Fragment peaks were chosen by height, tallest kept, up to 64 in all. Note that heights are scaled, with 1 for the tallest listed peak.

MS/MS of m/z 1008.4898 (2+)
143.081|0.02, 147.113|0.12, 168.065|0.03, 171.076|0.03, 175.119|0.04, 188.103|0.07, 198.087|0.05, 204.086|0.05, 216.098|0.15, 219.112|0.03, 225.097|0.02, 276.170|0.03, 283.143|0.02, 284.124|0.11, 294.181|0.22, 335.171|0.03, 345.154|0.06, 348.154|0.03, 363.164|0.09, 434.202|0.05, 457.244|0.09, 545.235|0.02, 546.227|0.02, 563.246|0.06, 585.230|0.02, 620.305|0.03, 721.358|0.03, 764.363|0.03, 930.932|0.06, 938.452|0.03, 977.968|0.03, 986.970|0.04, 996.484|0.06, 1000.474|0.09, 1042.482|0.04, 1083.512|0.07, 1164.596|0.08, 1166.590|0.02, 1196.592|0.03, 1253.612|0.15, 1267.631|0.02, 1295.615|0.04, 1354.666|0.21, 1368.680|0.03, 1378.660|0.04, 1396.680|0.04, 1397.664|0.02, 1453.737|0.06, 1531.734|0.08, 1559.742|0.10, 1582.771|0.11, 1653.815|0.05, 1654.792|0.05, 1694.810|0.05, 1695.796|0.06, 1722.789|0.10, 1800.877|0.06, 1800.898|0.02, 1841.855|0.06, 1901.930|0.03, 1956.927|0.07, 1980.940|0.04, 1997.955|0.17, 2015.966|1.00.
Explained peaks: none
Interpretation: unassigned
Precursor neutral mass: 2014.965 Da

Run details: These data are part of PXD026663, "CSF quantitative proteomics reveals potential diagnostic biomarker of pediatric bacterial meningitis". Taxonomy: Homo sapiens. The digest was prepared with trypsin. Measurements were performed with Q Exactive as the instrument. The peak lists were processed by MaxQuant, which moves fragments of known charge to their 1+ m/z.